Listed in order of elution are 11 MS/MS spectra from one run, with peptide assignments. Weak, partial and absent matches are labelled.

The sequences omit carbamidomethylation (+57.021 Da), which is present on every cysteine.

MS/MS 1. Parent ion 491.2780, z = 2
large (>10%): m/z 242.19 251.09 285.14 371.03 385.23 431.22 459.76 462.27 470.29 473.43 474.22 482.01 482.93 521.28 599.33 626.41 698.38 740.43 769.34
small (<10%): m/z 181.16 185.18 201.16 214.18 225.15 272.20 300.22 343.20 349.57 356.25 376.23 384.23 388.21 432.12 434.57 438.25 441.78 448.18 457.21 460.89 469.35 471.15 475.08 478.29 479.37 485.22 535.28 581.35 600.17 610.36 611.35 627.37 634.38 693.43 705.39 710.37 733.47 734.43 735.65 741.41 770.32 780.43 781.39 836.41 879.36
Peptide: LQNPSAVPR [near certain]
Source protein: Insulin-like growth factor-binding protein complex acid labile subunit (IGFALS, P35858)
Protein's organism: Homo sapiens
Observed mass: 980.541 Da
Annotation: a2 at 214.18, b2-NH3 at 225.15, b2 at 242.19, y2 at 272.20, b3 at 356.25, y7 2+ at 371.03, y6 at 626.41, y6 isotope at 627.37, b7-NH3 at 693.43, b7 at 710.37, y7 at 740.43, y7 isotope at 741.41

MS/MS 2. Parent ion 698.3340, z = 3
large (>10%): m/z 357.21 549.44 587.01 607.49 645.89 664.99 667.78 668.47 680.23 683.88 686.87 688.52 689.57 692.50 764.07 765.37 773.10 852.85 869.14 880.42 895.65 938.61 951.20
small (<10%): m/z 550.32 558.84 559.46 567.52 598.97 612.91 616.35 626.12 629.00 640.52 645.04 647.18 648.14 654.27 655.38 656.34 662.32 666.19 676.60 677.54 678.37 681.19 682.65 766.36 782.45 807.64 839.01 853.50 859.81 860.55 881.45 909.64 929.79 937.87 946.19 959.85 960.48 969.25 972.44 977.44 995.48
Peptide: SLRPIGASCRDDSECITR [near certain]
Source protein: Liver-expressed antimicrobial peptide 2 (LEAP2, Q969E1)
Protein's organism: Homo sapiens
Observed mass: 2091.980 Da
Annotation: b3 at 357.21, y4 or b5-H2O at 549.44, b11 2+ at 607.49, b12 2+ at 664.99, y5 at 678.37, parent-H2O 3+ at 692.50, y13 2+ or b14-H2O 2+ at 764.07, y6 at 765.37, y6 isotope at 766.36, b14 2+ at 773.10, b8 at 782.45, b15 2+ at 852.85, y15 2+ at 869.14, y7 at 880.42, y7 isotope at 881.45, b16 2+ at 909.64, b17-H2O 2+ at 951.20, b17 2+ at 959.85, y8-H2O at 977.44, y8 at 995.48

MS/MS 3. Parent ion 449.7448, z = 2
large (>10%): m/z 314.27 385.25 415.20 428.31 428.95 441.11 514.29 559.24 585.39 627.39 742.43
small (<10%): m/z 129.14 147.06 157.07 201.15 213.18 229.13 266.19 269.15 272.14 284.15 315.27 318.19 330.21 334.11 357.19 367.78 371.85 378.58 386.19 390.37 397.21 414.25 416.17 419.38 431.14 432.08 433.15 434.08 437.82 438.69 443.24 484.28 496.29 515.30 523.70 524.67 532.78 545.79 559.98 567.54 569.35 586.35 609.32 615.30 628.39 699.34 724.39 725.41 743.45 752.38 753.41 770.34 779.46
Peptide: (+43.01)-LDIVMHK [very likely]
Source protein: Olfactomedin-4 (OLFM4, Q6UX06)
Protein's organism: Homo sapiens
Observed mass: 897.475 Da
Annotation: y1 at 147.06, b1 at 157.07, y2-H2O at 266.19, b2 at 272.14, y2 at 284.15, y5 2+ at 314.27, a3 at 357.19, y6 2+ at 371.85, b3 at 385.25, b3 isotope at 386.19, y3-H2O at 397.21, y3 at 415.20, y3 isotope at 416.17, parent-H2O 2+ at 441.11, b4 at 484.28, y4-H2O at 496.29, y4 at 514.29, y4 isotope at 515.30, b5 at 615.30, y5 at 627.39, y5 isotope at 628.39, y6 at 742.43, y6 isotope at 743.45, b6 at 752.38, b6 isotope at 753.41

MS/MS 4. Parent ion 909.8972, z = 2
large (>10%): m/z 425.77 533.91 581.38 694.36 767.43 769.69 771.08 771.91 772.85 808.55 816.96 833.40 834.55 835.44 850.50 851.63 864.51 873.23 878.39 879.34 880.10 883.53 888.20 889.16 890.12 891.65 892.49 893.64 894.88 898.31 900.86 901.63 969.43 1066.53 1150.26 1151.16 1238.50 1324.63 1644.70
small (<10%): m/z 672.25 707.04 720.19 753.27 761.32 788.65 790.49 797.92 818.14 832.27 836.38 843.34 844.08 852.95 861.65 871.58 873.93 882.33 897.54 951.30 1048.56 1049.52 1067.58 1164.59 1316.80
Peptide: GEGYACDTDLRGWYR [near certain]
Source protein: Uromodulin (UMOD, P07911)
Protein's organism: Homo sapiens
Observed mass: 1817.780 Da
Annotation: y8 2+ at 533.91, y4 at 581.38, y11 2+ at 707.04, b7 at 753.27, y12 2+ at 788.65, y13 2+ at 816.96, y6-NH3 at 833.40, y6 at 850.50, y6 isotope at 851.63, parent-H2O 2+ at 900.86, b9-H2O at 951.30, b9 at 969.43, y8-H2O at 1048.56, y8-NH3 at 1049.52, y8 at 1066.53, y8 isotope at 1067.58, y9-NH3 at 1164.59, b11 at 1238.50, y10-NH3 at 1324.63, b14 at 1644.70

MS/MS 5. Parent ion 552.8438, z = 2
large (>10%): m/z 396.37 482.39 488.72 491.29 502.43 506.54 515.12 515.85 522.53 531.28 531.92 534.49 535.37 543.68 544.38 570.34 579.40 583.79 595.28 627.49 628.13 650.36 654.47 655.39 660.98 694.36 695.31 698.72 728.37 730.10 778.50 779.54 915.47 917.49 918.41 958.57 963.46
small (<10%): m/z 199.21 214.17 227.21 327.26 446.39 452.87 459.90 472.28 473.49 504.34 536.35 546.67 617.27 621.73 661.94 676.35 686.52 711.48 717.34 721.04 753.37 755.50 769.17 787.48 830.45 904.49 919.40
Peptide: (+43.01)-GLLKDFLKK [toss-up]
Observed mass: 1103.673 Da
Annotation: b2 at 214.17, b3 at 327.26, y7 2+ at 446.39, y4 at 535.37, y4 isotope at 536.35, parent-H2O 2+ at 543.68, b5 at 570.34, y5 at 650.36, b6 at 717.34, y6 at 778.50, b7 at 830.45, b8 at 958.57

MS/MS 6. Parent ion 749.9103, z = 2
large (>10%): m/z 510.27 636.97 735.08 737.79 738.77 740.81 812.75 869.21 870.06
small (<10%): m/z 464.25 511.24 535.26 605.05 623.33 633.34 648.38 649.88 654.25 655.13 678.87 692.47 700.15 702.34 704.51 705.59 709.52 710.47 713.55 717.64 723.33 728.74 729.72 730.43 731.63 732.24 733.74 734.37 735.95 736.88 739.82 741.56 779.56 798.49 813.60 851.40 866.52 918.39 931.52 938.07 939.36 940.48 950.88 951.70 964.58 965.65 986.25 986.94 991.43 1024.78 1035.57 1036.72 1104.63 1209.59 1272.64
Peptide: LLPALDEVLASDSR [near certain]
Source protein: Alpha-N-acetylglucosaminidase (NAGLU, P54802)
Protein's organism: Homo sapiens
Observed mass: 1497.806 Da
Annotation: y4 at 464.25, y5 at 535.26, b6 at 623.33, y12 2+ at 636.97, y6 at 648.38, y7-NH3 at 730.43, b7-H2O at 734.37, parent-H2O 2+ at 740.81, b8 at 851.40, b9 at 964.58, b9 isotope at 965.65, y9 at 991.43, b10 at 1035.57, b10 isotope at 1036.72, y12 at 1272.64

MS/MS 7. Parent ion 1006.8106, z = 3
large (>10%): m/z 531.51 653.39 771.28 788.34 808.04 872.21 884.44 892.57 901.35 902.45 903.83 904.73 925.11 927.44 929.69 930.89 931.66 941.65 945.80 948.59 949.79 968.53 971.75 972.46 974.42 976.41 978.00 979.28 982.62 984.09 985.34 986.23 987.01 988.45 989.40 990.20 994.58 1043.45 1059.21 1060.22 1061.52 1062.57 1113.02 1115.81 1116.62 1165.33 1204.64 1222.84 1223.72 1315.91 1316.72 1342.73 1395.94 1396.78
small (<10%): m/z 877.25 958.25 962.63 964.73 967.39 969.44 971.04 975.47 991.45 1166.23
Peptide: NLCWDVLCVDQPLVEDPRSPEYNAK via the M+1 peak [very likely]
Source protein: Lysosomal alpha-mannosidase (MAN2B1, O00754)
Protein's organism: Homo sapiens
Observed mass: 3017.410 Da (M+1 peak)
Annotation: y11 2+ or y17 3+ at 653.39, b6-NH3 or y20-H2O 3+ at 771.28, b6 at 788.34, y14 2+ at 808.04, y15 2+ at 872.21, b7-NH3 at 884.44, b7 at 901.35, b7 isotope at 902.45, y16 2+ at 929.69, y23 3+ at 930.89, y17 2+ or b16 2+ at 979.28, b8-H2O or y9-H2O at 1043.45, y18 2+ at 1059.21, y9 or b8 at 1061.52, y19 2+ at 1115.81, y20 2+ at 1165.33, y21 2+ at 1222.84, y22 2+ at 1315.91, y23 2+ at 1395.94

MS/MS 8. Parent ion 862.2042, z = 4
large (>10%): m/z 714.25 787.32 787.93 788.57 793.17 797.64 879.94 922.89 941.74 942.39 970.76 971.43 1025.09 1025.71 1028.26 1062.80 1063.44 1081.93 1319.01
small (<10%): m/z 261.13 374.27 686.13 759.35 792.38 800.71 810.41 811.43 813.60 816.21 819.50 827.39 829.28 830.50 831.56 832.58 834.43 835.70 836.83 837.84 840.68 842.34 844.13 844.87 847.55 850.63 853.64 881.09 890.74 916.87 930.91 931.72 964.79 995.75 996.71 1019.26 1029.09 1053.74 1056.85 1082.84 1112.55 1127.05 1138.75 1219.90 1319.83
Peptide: IFLYSGEPTYLGN(+0.98)ETSVFGPTGN(+0.98)KTLGLAIKR [toss-up]
Observed mass: 3444.788 Da
Annotation: b2 at 261.13, b3 at 374.27, y14 2+ at 714.25, y15 2+ at 787.93, b7-H2O at 792.38, b7 at 810.41, y24 3+ at 847.55, y8-H2O at 853.64, y26 3+ or y18-NH3 2+ at 922.89, y27 3+ at 941.74, y28 3+ at 970.76, y19 2+ at 995.75, y29 3+ at 1025.09, y30 3+ at 1062.80, y21 2+ at 1081.93, y23 2+ at 1219.90, y25 2+ at 1319.01

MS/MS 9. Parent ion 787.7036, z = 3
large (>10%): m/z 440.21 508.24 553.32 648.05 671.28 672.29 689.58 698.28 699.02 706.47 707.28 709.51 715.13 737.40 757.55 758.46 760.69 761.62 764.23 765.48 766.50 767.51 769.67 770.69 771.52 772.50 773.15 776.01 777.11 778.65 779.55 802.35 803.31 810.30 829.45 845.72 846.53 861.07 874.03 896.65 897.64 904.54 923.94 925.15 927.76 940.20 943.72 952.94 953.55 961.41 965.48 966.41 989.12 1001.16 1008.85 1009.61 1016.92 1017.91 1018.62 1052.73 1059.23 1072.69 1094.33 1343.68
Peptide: YYILRPEVMETYMYM(+15.99)WR via the M+1 peak [near certain]
Source protein: Mannosyl-oligosaccharide 1,2-alpha-mannosidase IA (MAN1A1, P33908)
Protein's organism: Homo sapiens
Observed mass: 2360.089 Da (M+1 peak)
Annotation: b3 at 440.21, y3 at 508.24, b4 at 553.32, b10 2+ at 648.05, y4 at 671.28, b11-H2O 2+ at 689.58, b11 2+ at 698.28, b5 at 709.51, y5 at 802.35, y5 isotope at 803.31, b13 2+ at 845.72, y13 2+ at 904.54, y14 2+ at 961.41, y6 at 965.48, y15 2+ at 1017.91

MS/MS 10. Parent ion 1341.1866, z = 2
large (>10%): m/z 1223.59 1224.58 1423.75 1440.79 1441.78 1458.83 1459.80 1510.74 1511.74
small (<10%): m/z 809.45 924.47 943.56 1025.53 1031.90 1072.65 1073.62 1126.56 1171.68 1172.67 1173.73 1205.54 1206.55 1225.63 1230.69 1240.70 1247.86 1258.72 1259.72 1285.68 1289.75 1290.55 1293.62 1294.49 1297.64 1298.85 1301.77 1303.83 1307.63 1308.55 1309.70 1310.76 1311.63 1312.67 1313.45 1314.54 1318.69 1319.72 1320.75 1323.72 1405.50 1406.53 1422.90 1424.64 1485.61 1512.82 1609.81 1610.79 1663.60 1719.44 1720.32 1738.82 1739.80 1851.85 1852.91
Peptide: MLFVEPILEVSSLPTTN(+0.98)STTNSATK [likely]; or MLFVEPILEVSSLPTTNSTTN(+0.98)SATK [long shot]
Source protein: Plasma protease C1 inhibitor (SERPING1, P05155)
Protein's organism: Homo sapiens
Observed mass: 2680.359 Da
Annotation (best match): y8 at 809.45, y9 at 924.47, b8 at 943.56, y10 at 1025.53, b9 at 1072.65, b9 isotope at 1073.62, y11 at 1126.56, b10 at 1171.68, b10 isotope at 1172.67, y12-H2O at 1205.54, y12 at 1223.59, y12 isotope at 1224.58, a11 at 1230.69, b11-H2O at 1240.70, b11 at 1258.72, b11 isotope at 1259.72, y13-H2O at 1318.69, y13-NH3 at 1319.72, y13-NH3 isotope at 1320.75, y14 at 1423.75, y14 isotope at 1424.64, b13-H2O at 1440.79, b13-H2O isotope at 1441.78, b13 at 1458.83, b13 isotope at 1459.80, y15 at 1510.74, y15 isotope at 1511.74, y16 at 1609.81, y16 isotope at 1610.79, y17 at 1738.82, y17 isotope at 1739.80

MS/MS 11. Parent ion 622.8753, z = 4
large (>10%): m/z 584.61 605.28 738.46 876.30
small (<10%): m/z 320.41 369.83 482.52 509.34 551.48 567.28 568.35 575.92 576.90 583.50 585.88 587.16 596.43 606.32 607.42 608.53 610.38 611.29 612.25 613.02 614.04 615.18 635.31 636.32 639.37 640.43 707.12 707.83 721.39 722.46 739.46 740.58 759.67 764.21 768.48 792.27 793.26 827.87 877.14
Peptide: VIQNLAVPAGLPLN(+0.98)ETTLAALLKK [likely]
Observed mass: 2487.472 Da
Annotation: y17 3+ at 584.61, b6 at 639.37, b6 isotope at 640.43, y13 2+ at 707.12, b7-NH3 at 721.39, b7-NH3 isotope at 722.46, b7 at 738.46, y22 3+ at 759.67, y15 2+ at 792.27, y16 2+ at 827.87, y17 2+ at 876.30

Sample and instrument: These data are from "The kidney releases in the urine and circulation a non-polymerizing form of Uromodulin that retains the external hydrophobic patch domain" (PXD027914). The biological source of the sample is Homo sapiens. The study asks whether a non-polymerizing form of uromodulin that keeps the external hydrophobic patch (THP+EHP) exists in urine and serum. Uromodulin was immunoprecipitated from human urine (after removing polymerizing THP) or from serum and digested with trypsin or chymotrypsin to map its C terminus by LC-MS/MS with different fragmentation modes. The sample: method: Orbitrap Fusion Lumos, trypsin digest, CID. For digestion, trypsin was used. Fragmentation: CID. Fragment masses are of low resolution, good to about 0.5 m/z.